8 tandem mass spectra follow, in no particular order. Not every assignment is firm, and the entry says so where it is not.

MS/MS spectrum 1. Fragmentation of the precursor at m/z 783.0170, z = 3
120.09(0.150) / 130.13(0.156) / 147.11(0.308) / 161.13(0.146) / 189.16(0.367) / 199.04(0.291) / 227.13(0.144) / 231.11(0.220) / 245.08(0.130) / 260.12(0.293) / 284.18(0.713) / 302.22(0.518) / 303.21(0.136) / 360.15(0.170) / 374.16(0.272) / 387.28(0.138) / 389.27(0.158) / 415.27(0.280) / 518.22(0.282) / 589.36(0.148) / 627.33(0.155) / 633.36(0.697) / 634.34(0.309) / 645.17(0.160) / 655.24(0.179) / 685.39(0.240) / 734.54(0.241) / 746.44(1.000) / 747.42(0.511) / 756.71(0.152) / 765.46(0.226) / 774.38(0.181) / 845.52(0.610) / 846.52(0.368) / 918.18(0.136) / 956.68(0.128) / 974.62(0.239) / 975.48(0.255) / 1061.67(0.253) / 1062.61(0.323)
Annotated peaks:
147.11: y1 +K
389.27: y3 +EL
518.22: y4 +E
633.36: y5 +D
746.44: y6 +L
845.52: y7 +V
1061.67: y9 +SE
189.16: b2 +TS
302.22: b3 +L
415.27: b4 +I
774.38: b7 +TEE
130.13: y1-NH3
918.18: y16-H3PO4^2+
284.18: b3-H2O
627.33: b6-H2O
161.13: a2
387.28: a4
260.12: y2 or y4^2+
974.62: y8 or y17-H3PO4^2+
634.34: y5 13C
747.42: y6 13C
846.52: y7 13C
Sequences that fit:
* TSLITEEEDS(ph)TSEVLDEELK (moderate)
* TSLITEEEDST(ph)SEVLDEELK (very low)
* TSLIT(ph)EEEDSTSEVLDEELK (very low)
* TSLITEEEDSTS(ph)EVLDEELK (very low)
The site of the modification is ambiguous.

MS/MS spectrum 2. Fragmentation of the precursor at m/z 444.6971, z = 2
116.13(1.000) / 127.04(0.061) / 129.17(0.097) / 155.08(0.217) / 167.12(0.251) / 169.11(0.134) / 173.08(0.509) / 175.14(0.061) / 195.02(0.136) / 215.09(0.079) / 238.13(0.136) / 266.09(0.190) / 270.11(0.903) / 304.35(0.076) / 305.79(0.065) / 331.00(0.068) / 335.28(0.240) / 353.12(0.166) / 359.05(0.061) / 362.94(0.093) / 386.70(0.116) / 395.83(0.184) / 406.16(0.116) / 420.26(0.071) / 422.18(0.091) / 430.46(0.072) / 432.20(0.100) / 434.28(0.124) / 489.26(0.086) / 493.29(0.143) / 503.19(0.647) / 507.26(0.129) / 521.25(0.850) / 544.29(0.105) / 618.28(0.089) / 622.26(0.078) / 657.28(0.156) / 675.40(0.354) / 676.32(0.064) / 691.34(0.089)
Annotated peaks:
116.13: y1 +P
173.08: y2 +G
270.11: y3 +P
622.26: y7
155.08: y2-H2O
507.26: y6-H2O
691.34: y8-H3PO4
169.11: b2-H3PO4
266.09: b3-H3PO4
434.28: b5-H3PO4
521.25: b6-H3PO4
618.28: b7-H3PO4
675.40: b8-H3PO4
395.83: precursor-H3PO4^2+
676.32: b8-H3PO4 13C
Sequences that fit:
* VS(ph)PPASPGP (high)
* VSPPAS(ph)PGP (very low)
The site of the modification is ambiguous.
Formula: C36H58N9O15P | Explained intensity: 60% | Bond coverage: 4 of 8

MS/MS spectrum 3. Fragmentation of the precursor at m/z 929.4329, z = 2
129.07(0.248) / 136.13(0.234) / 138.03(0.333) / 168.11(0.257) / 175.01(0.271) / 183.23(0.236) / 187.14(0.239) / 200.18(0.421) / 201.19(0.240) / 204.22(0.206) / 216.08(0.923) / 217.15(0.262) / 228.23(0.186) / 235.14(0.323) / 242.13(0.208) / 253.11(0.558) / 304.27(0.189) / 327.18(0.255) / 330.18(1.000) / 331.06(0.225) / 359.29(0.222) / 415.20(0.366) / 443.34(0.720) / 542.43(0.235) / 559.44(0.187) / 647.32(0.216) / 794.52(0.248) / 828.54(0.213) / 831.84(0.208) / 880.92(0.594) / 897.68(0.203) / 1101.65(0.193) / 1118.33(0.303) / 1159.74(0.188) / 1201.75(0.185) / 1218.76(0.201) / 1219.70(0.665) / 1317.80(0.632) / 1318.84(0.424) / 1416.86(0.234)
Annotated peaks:
175.01: y1 +R
359.29: y3 +AI
559.44: y5 +AE
216.08: b2 +SQ
330.18: b3 +N
443.34: b4 +I
542.43: b5 +V
828.54: y8-H3PO4
1218.76: y12-H3PO4
1317.80: y13-H3PO4
1201.75: b12-H3PO4
415.20: a4 or y8-H3PO4^2+
880.92: precursor-H3PO4^2+
1318.84: y13-H3PO4 13C
Sequences that fit:
* SQNIVTDSSSLS(ph)AEAIR (moderate)
* SQNIVTDSSS(ph)LSAEAIR (very low)
* SQNIVTDS(ph)SSLSAEAIR (very low)
* SQNIVTDSS(ph)SLSAEAIR (very low)
The site of the modification is ambiguous.

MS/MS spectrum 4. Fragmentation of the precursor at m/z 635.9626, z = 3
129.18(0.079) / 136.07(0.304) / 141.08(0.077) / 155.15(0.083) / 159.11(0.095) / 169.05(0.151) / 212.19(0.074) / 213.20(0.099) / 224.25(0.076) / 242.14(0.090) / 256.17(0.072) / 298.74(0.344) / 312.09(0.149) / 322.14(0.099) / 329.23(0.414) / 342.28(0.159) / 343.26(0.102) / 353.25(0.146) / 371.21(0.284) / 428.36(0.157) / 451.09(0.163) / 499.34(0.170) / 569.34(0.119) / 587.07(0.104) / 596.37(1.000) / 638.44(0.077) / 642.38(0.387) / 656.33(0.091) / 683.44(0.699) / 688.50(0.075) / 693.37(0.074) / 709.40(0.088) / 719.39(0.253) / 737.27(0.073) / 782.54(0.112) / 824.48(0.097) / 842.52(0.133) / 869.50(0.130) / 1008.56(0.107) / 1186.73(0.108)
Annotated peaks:
329.23: y3 +PGR
428.36: y4 +V
499.34: y5 +A
596.37: y6 +P
298.74: y6^2+
683.44: y7 +S
342.28: y7^2+
782.54: y8 +V
869.50: y9 +S
1186.73: y12 +PGY
642.38: y13^2+ +P
141.08: b2-H3PO4
242.14: b3-H3PO4
322.14: b3-H2O
371.21: b4-H3PO4
451.09: b4-H2O
312.09: a3
719.39: b8-H3PO4 or y15^2+
136.07: immonium Y
Sequences that fit:
* S(ph)ATEPGPPGYSVSPAVPGR (low)
* SAT(ph)EPGPPGYSVSPAVPGR (low)
The site of the modification is ambiguous.

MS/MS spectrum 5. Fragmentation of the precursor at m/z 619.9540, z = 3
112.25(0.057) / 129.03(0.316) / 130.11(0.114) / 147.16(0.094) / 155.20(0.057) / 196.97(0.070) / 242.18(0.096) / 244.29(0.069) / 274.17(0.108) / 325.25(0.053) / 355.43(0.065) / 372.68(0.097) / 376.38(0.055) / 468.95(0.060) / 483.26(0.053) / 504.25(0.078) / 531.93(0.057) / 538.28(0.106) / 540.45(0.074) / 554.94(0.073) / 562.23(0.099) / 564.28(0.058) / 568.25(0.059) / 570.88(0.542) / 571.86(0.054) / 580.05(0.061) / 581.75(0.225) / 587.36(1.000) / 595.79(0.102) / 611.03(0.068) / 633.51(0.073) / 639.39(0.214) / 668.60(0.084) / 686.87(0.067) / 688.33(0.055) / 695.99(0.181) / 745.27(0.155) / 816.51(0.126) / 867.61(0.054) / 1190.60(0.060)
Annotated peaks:
147.16: y1 +K
376.38: y4 +ASA
633.51: y6 +EK
688.33: y12^2+
483.26: b5
242.18: b5^2+
129.03: y1-H2O
538.28: y10-H3PO4^2+
1190.60: y11-H3PO4
595.79: y11-H3PO4^2+
639.39: y12-H3PO4^2+
695.99: y13-H3PO4^2+
816.51: y16-H3PO4^2+
564.28: b11-H3PO4^2+
Sequences that fit:
* KAAVLSDS(ph)EDEEKASAK (high)
Formula: C73H125N20O34P | Explained intensity: 31% | Bond coverage: 4 of 16

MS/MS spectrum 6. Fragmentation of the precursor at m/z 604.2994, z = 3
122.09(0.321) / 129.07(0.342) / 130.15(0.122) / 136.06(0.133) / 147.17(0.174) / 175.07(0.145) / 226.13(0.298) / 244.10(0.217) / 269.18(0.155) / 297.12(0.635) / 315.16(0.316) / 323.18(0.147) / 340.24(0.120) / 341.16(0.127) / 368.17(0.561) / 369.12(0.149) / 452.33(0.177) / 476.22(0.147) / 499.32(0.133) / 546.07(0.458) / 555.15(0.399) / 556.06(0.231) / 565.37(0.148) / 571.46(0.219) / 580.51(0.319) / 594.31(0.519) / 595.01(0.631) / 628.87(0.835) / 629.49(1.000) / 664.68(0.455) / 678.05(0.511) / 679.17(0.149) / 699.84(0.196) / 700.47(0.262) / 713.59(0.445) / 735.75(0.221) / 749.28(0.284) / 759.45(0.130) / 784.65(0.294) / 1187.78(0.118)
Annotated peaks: none made
Sequences that fit: unknown

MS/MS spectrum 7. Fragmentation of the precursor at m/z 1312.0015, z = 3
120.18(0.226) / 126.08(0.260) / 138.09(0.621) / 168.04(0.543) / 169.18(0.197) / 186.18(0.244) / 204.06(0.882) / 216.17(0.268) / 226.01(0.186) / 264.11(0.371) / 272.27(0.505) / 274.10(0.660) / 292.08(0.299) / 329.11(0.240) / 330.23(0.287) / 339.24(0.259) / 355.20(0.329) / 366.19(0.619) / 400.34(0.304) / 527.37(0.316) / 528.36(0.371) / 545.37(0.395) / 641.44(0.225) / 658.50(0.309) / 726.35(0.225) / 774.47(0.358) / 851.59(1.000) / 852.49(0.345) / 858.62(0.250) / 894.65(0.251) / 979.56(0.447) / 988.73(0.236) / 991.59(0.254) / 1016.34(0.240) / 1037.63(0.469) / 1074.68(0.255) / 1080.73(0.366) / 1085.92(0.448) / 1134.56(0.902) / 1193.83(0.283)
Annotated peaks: none made
Sequences that fit: unknown

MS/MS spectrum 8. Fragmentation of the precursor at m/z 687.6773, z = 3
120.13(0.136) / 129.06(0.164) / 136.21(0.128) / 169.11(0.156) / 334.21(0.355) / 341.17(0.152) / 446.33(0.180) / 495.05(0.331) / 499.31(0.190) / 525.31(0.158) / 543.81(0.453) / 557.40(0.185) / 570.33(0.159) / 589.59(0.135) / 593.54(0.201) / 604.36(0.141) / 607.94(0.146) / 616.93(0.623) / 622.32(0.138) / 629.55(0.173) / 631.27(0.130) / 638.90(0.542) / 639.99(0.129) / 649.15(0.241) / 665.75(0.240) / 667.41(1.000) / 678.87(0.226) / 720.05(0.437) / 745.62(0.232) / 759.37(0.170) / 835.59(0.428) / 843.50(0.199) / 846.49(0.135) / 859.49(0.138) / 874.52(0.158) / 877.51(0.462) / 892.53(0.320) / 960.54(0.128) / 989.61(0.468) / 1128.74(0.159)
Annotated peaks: none made
Sequences that fit: no confident match

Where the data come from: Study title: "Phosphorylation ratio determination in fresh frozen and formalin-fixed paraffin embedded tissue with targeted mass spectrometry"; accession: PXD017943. The sample analysed here came from Homo sapiens. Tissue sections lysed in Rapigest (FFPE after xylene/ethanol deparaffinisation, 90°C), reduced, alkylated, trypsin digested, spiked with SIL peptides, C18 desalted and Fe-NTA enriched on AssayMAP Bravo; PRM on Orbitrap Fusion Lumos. MS instrument: Orbitrap Fusion Lumos. Fragments were measured at unit resolution, so match them within 0.5 m/z.